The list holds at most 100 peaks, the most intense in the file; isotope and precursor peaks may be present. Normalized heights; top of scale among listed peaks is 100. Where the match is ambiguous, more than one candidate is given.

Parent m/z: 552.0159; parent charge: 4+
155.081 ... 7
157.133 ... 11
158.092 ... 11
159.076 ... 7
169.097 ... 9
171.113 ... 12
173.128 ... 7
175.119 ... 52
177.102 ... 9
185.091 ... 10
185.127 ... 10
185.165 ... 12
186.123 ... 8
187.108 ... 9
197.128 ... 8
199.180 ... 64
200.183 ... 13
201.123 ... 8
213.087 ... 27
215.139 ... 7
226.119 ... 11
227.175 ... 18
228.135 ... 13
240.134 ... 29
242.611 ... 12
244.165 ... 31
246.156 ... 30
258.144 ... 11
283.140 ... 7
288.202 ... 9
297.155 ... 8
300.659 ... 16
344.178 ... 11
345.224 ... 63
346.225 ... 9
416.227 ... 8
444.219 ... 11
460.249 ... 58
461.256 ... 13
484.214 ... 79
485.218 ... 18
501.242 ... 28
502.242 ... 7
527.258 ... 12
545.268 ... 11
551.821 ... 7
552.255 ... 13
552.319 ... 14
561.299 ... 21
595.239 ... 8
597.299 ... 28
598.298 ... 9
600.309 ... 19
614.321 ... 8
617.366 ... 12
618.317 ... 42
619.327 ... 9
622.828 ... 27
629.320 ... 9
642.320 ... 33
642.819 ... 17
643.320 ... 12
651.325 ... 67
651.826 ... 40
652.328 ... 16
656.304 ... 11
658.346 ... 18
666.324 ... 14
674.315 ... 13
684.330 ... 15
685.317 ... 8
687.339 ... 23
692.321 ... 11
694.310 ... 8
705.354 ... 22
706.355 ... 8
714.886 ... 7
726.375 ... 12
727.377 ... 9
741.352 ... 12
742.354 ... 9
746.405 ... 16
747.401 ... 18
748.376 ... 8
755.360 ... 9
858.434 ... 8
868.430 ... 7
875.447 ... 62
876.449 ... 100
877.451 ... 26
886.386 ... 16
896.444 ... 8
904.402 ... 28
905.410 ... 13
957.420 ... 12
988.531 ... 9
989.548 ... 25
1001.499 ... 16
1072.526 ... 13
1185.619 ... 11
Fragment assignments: 484.214 is internal DPRD, 651.325 is y12++, 345.224 is y3, 460.249 is y4, 175.119 is y1, 618.317 is y6, 651.826 is y12++ isotope, 642.320 is y12-H2O++, 246.156 is y2, 240.134 is b2-H2O, 597.299 is internal PRDDL, 904.402 is b8, 687.339 is y7-H2O, 705.354 is y7, 561.299 is y5, 600.309 is y6-H2O, 485.218 is internal DPRD isotope, 642.819 is y12-H2O++ isotope, 300.659 is y6-H2O++, 886.386 is b8-H2O, 652.328 is y12++ 2nd isotope, 684.330 is internal PRDDLS, 905.410 is b8 isotope, 674.315 is b6-H2O, 461.256 is y4 isotope, 643.320 is y12-H2O++ 2nd isotope, 258.144 is b2, 545.268 is b5-H2O, 692.321 is b6, 344.178 is y7-H2O++, 158.092 is y1-NH3, 444.219 is b4-H2O, 346.225 is y3 isotope, 598.298 is internal PRDDL isotope, 706.355 is y7 isotope, 694.310 is b12++, 297.155 is b3-H2O
Sequences that fit: {"EKGFTEPDPRDDLSGTDVAR": 0.99}
Modifications: none; Molecular formula: C92H145N27O36; Monoisotopic mass: 2204.0346 Da; Precursor error: -0.0 ppm; Backbone bonds with an ion: 11 of 19

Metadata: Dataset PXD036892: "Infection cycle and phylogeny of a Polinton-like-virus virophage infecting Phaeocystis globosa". Recorded for this sample: method: Q Exactive HF. The peptides result from digestion with trypsin. Fragmentation technique: HCD.